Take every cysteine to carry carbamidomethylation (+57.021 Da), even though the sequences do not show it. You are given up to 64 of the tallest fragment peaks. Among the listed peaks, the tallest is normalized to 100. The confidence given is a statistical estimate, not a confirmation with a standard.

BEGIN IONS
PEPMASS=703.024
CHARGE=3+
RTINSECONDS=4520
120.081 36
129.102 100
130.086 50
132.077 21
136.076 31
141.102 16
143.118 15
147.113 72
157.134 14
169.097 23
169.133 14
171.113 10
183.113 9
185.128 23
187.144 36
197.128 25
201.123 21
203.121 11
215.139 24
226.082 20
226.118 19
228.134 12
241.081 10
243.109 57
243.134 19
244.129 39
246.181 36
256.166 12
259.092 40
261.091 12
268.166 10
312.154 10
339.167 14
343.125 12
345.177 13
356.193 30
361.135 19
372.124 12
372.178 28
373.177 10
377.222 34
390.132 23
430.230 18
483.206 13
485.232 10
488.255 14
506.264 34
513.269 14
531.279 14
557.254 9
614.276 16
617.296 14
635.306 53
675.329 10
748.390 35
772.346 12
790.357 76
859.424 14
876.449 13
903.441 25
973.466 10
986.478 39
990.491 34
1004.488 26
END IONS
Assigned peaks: 129.102 y1-H2O, 130.086 y1-NH3, 147.113 y1, 183.113 VT-H2O internal, 187.144 LT-CO internal, 197.128 LT-H2O internal, 201.123 VT internal, 215.139 LT internal, 226.118 b2-H2O, 228.134 IN internal, 241.081 EE-H2O internal, 243.109 NQ internal, 243.134 IE internal, 244.129 b2, 246.181 y2, 259.092 EE internal, 261.091 EM internal, 345.177 SVTG internal, 356.193 INQ internal, 361.135 TGSD internal, 372.124 EEM-H2O internal, 372.178 IEE internal, 377.222 y3, 390.132 EEM internal, 430.230 b4, 485.232 NQIE internal, 488.255 y4-H2O, 506.264 y4, 513.269 b5-H2O, 531.279 b5, 617.296 y5-H2O, 635.306 y5, 675.329 b7, 748.390 y6, 772.346 b8-H2O, 790.357 b8, 859.424 y7-NH3, 876.449 y7, 903.441 b9, 973.466 y8-NH3, 986.478 b10-H2O, 990.491 y8, 1004.488 b10
Suggested sequence: KDSVTGSDLTINQIEEMVK, almost certain, 99%
Elemental formula: C88H151N23O34S
Intensity explained: 78%
Backbone bonds with an ion: 15 of 18
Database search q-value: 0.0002
Taxon: Treponema denticola
Precursor neutral mass: 2106.050 Da
Order not shown by the fragments: K1-D2, S3-V4, G6-S7

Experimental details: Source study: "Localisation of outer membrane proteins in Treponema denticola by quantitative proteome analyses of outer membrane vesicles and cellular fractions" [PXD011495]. The sample derives from Treponema denticola ATCC 35405. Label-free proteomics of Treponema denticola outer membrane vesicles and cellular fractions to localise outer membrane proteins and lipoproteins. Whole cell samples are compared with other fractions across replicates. Recorded for this sample: strain: ATCC 35405. The protease used was trypsin. The instrument in this experiment was Q Exactive.